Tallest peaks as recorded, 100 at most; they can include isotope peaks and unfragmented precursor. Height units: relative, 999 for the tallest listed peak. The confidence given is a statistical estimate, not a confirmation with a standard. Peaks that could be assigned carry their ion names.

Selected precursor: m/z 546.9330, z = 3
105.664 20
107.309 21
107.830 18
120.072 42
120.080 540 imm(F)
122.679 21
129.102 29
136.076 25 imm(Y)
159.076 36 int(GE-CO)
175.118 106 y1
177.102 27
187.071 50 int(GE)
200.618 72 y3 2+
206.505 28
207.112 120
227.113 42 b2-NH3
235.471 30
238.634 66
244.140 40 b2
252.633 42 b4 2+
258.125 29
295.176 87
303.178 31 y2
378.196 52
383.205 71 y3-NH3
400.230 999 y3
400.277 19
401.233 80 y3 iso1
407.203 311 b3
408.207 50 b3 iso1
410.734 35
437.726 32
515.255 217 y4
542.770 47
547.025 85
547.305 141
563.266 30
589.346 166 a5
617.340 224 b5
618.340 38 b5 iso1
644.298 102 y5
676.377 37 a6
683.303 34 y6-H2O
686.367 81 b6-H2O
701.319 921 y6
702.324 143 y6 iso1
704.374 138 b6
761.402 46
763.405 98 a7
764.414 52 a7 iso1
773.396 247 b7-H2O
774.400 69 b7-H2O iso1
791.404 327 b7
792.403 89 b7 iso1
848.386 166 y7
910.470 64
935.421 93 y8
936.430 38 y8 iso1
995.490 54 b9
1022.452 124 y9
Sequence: SRYPISSFGEDPQR - 99%
Mods: none; Formula: C71H107N21O24; Calculated mass: 1637.7798 Da; Backbone bonds with an ion: 12 of 13; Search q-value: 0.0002; Precursor neutral mass: 1637.777 Da

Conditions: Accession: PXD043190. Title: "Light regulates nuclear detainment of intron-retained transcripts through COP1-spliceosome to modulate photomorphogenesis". The analysed material came from Arabidopsis thaliana. Sample conditions: genotype: DCS3 overexpression (HA tag); treatment: immunoprecipitation bait DCS3 (HA tag). Proteolysis was carried out with trypsin. Acquisition: HCD on Orbitrap Fusion.